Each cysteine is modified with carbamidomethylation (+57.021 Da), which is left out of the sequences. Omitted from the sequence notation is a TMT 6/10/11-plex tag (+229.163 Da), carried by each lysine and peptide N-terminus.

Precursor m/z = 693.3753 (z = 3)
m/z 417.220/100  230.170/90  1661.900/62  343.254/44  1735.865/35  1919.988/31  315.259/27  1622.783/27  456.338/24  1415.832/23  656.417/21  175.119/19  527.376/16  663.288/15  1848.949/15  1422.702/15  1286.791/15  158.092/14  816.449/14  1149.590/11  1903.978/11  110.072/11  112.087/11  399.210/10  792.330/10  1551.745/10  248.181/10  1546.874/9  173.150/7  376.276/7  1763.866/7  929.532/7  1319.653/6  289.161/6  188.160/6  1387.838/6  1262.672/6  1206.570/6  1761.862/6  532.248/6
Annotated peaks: 175.119: y1 +R, 289.161: y3 +GG, 417.220: y4 +Q, 532.248: y5 +D, 663.288: y6 +M, 792.330: y7 +E, 1149.590: y8 +K, 1262.672: y9 +I, 1422.702: y10 +C, 1551.745: y11 +E, 1622.783: y12 +A, 1735.865: y13 +I, 343.254: b1 +I, 456.338: b2 +I, 527.376: b3 +A, 656.417: b4 +E, 816.449: b5 +C, 929.532: b6 +I, 1286.791: b7 +K, 1415.832: b8 +E, 1546.874: b9 +M, 1661.900: b10 +D, 158.092: y1-NH3, 399.210: y4-H2O, 315.259: a1, 1387.838: a8, 112.087: immonium R-NH3, 230.170: tag ion
Top hit: IIAECIKEMDQGGR
P(correct): 0.99
Next best: -
Mods: only the fixed ones; Calculated monoisotopic mass: 2077.1066 Da; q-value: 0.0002; Species: Staphylococcus aureus

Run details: Sampled organism(s): Staphylococcus aureus. Sample details: tmt mix: ticagrelor doses and temperatures (2D thermal proteome profiling). The digesting enzyme was trypsin. Measurements were performed with Q Exactive as the instrument.